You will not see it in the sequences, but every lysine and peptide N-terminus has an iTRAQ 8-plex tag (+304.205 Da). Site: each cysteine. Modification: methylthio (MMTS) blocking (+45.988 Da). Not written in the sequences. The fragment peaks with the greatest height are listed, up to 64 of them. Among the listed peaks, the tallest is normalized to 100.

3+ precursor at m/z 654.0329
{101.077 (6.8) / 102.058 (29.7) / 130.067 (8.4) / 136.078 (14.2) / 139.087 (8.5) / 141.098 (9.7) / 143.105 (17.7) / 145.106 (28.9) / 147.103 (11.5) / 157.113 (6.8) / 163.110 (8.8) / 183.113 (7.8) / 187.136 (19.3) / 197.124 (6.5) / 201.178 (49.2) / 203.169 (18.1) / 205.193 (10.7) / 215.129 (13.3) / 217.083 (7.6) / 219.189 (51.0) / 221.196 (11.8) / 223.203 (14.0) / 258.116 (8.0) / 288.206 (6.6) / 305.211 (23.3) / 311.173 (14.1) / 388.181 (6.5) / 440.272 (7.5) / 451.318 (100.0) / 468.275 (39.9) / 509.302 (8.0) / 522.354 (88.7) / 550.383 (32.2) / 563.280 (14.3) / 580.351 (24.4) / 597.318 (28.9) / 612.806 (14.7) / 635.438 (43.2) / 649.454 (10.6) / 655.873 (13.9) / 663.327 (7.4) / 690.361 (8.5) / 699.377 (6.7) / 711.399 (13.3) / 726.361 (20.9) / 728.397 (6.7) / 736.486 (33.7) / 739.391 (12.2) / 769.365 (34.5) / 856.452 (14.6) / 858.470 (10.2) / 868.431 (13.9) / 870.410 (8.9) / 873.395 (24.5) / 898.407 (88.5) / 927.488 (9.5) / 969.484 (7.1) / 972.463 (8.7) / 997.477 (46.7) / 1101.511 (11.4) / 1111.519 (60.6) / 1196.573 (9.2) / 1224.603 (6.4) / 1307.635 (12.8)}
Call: YEGDEVNLTLAK
Confidence in the match: very high
Modified residues: only the fixed ones; Calculated monoisotopic mass: 1959.0774 Da; Error: -0.3 ppm; Backbone bonds with an ion: 10 of 11
What each peak is:
tag ion: 305.21
y1: 451.32
b1: 468.28
y2: 522.35
b2: 597.32
y3: 635.44
y4: 736.49
b4: 769.37
a5: 870.41
b5: 898.41
a6: 969.48
b6: 997.48
b7: 1111.52
b8: 1224.60
b9-H2O: 1307.64

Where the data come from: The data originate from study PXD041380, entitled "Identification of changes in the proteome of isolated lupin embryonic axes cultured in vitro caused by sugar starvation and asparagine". The study's record names Lupinus albus and Lupinus mutabilis. Proteins were cut into peptides with trypsin. MS/MS acquired on Q Exactive.